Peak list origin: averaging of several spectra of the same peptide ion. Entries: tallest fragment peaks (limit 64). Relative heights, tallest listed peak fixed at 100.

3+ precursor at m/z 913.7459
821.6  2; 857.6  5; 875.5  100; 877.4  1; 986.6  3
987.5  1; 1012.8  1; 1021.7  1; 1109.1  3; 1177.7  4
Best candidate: EKKHS(+79.97)NDINEHNNIEGSLSHSNR [moderate, 80%]
Matched peaks:
821.6  2 = ?; 857.6  5 = y8; 875.5  100 = ?; 877.4  1 = ?; 986.6  3 = y9
987.5  1 = y9 13C; 1012.8  1 = ?; 1021.7  1 = ?; 1109.1  3 = y19++; 1177.7  4 = ?

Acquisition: The sample under study is from Plasmodium falciparum. MS2 fragmentation method: CID. Fragment tolerance: 0.5 m/z.